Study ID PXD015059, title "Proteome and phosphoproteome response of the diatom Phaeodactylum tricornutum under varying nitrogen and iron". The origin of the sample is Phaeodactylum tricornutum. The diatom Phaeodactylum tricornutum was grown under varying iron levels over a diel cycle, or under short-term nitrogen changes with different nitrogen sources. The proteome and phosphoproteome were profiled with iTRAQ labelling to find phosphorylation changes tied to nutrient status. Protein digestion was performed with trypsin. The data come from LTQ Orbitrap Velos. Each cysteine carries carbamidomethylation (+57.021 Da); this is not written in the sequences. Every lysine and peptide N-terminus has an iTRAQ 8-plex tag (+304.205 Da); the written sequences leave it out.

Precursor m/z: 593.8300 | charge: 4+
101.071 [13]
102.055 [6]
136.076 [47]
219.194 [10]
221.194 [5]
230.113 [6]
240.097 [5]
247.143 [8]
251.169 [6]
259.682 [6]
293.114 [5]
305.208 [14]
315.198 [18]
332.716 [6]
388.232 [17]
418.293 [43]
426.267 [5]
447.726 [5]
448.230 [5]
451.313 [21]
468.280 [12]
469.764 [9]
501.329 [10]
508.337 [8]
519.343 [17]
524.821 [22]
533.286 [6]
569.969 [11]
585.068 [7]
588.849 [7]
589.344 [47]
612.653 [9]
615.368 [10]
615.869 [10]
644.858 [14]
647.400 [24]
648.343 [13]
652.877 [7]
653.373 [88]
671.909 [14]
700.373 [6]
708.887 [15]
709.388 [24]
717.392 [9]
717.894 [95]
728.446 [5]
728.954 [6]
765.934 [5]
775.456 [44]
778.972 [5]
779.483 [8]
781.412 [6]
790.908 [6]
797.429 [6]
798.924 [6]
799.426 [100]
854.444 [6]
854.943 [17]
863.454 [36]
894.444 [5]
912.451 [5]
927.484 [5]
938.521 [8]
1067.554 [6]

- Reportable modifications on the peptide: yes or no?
  Negative.

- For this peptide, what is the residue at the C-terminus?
  Lysine (K)

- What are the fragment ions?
  * 101.071 = immonium Q
* 102.055 = immonium E
* 136.076 = immonium Y
* 230.113 = int TQ
* 293.114 = int YE
* 418.293 = b1
* 451.313 = y1
* 468.280 = y5^2
* 501.329 = b2-H2O
* 519.343 = b2
* 524.821 = y6^2
* 533.286 = y10^3
* 589.344 = y7^2
* 644.858 = y8-NH3^2
* 647.400 = b3
* 653.373 = y8^2
* 708.887 = y9-H2O^2
* 709.388 = y9-H2O^2 iso1
* 717.894 = y9^2
* 775.456 = b4
* 790.908 = y10-NH3^2
* 799.426 = y10^2
* 854.444 = y11-H2O^2
* 854.943 = y11-NH3^2
* 863.454 = y11^2
* 927.484 = y12^2
* 938.521 = b5
* 1067.554 = b6

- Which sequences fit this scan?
    LTQQYEQELDNVRK (0.99)

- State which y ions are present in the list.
  y1, y5, y6, y7, y8, y9, y10, y11 and y12.

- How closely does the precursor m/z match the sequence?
  Calculation gives m/z 593.8312, hence an error of -2.0 ppm.